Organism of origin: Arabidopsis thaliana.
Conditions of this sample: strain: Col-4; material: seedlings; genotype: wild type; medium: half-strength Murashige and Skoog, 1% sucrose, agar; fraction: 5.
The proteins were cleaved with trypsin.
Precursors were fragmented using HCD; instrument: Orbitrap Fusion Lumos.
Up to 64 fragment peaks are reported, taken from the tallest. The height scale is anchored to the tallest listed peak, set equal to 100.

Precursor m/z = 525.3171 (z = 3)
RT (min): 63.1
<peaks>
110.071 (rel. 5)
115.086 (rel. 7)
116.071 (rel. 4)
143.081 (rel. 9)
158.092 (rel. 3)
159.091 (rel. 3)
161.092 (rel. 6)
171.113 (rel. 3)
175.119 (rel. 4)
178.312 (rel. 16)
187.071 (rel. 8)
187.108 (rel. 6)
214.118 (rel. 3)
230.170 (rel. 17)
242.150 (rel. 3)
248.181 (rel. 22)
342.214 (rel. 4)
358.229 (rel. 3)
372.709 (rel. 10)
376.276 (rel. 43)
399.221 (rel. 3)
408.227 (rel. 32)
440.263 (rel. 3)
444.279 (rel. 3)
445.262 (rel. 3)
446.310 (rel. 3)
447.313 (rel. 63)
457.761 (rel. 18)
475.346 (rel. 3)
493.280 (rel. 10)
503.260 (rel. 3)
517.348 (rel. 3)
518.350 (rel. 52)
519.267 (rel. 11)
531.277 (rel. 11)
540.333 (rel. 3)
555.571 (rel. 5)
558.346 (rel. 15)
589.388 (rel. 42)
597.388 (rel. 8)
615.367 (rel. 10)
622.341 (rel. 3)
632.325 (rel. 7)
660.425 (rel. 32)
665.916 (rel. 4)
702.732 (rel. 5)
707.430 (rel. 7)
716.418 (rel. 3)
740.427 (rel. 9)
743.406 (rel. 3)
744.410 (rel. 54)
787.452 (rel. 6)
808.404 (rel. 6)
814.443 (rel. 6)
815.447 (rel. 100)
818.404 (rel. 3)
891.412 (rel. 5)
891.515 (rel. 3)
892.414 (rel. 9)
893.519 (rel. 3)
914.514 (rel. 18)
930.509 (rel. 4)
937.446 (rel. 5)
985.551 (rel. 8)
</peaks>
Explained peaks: y1 +K[+229.1629] 376.276; y2 +A 447.313; y3 +A 518.350; y4 +A 589.388; y5 +A 660.425; b1 +[+229.1629]-Q 358.229; b2 +S 445.262; b3 +L 558.346; b4 +G 615.367; b5 +E 744.410; b6 +A 815.447; b7 +V 914.514; b8 +A 985.551; b3-H2O 540.333; a5 716.418; a6 787.452; int. AA-CO 115.086; int. AA 143.081; int. LG 171.113; int. GE 187.071; int. AAA 214.118; int. AVA 242.150; whole tag 230.170
Proposed peptide: [+229.1629]-QSLGEAVAAAAK[+229.1629] 0.99
PTMs: a TMT 6/10/11-plex tag on the N-terminus and a TMT 6/10/11-plex tag on K12 | Formula: C63[13C]8H122N16[15N]2O21 | Precursor mass error: +3.4 ppm | Matched intensity: 64% | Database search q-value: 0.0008 | Cleavage: one end was not made by the enzyme | Order taken from the database: none